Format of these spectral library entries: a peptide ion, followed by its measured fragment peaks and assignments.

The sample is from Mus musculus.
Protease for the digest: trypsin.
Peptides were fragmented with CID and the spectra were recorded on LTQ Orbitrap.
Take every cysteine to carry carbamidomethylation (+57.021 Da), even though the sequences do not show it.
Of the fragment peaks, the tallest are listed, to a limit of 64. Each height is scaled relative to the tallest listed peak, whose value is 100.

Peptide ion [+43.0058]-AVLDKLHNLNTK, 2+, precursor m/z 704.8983
248.160, 1 = y2
327.202, 2 = b3
328.186, 2 = internal-VLD
345.176, 2 = y3-NH3
357.213, 2 = internal-LDK
362.203, 6 = y3
399.223, 2
442.229, 2 = b4
470.296, 1 = internal-LDKL
475.286, 7 = y4
475.772, 1 = y8-NH3++
484.287, 24 = y8++
541.800, 4 = y9++
553.296, 1 = b5-NH3
569.364, 1
571.319, 1 = y5-H2O
572.302, 2 = y5-NH3
589.329, 22 = y5
597.775, 2
598.342, 9 = y10++
601.336, 1
614.325, 2
619.346, 1
622.391, 1
622.839, 5 = b11-H2O++
623.328, 2 = b11-NH3++
623.834, 3 = b11-NH3++ isotope
631.845, 2 = b11++
632.334, 3
640.401, 2
640.849, 4
646.365, 2
647.876, 6 = y11++
665.398, 4 = b6-H2O
665.873, 1
666.381, 4 = b6-NH3
672.311, 4
672.646, 4
674.389, 12
678.374, 2
679.367, 3
683.394, 100
686.886, 6
687.379, 35
695.891, 10 = precursor-H2O++
696.383, 29 = precursor-NH3++
708.377, 2 = y6-H2O
726.387, 23 = y6
777.459, 3
803.438, 5 = b7-NH3
820.465, 5 = b7
839.471, 17 = y7
894.916, 1
917.481, 2 = b8-NH3
934.507, 2 = b8
967.564, 7 = y8
1004.585, 2
1030.563, 3 = b9-NH3
1047.589, 5 = b9
1082.591, 7 = y9
1144.606, 3 = b10-NH3
1161.632, 3 = b10
1194.541, 2
1195.675, 2 = y10
Confidence: 0.90